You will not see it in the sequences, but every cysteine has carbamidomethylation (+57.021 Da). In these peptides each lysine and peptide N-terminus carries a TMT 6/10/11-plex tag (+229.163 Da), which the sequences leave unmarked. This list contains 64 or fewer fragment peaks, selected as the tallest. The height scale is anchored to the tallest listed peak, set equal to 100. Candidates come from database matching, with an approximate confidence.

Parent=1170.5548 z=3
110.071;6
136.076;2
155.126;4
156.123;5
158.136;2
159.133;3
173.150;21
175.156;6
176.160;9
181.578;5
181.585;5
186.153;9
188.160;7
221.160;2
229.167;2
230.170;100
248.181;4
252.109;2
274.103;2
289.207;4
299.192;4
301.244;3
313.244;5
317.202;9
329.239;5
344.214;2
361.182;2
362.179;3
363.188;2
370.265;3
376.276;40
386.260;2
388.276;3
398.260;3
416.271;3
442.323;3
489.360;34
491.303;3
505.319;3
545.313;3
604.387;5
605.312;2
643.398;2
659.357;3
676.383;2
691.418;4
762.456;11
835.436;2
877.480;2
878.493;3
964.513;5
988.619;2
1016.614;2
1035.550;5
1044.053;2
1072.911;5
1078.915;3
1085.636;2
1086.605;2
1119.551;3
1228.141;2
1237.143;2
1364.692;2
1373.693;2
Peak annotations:
y1 376.276
y2 489.360
y3 604.387
y4 691.418
y5 762.456
y6 877.480
y7 964.513
y8 1035.550
b1 317.202
b2 416.271
b3 545.313
b4 659.357
b5 1016.614
b2-H2O 398.260
b6-H3PO4 1085.636
a1 289.207
a2 388.276
a5 988.619
internal ASD 274.103
tag ion 230.170
Call: SVENKS[Phospho]EKS[Phospho]DNES[Phospho]IASDASDIK (0.95)
Modified residues: phosphorylation on S6, phosphorylation on S9 and phosphorylation on S13
Molecular formula: C126[13C]16H240N31[15N]4O60P3
Theoretical neutral mass: 3508.6436 Da
Backbone bonds with an ion: 13 of 21
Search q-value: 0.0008
Species: Plasmodium falciparum
Residues whose order the peaks leave open: S6-I14

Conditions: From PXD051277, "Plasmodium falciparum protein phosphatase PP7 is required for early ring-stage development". The sample was obtained from Plasmodium falciparum 3D7. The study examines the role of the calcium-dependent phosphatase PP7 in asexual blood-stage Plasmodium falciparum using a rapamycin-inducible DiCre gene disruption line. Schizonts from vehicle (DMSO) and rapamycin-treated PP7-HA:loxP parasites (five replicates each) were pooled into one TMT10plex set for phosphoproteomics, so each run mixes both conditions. Proteins were proteolysed with trypsin. Fragmentation: HCD; instrument: Orbitrap Eclipse.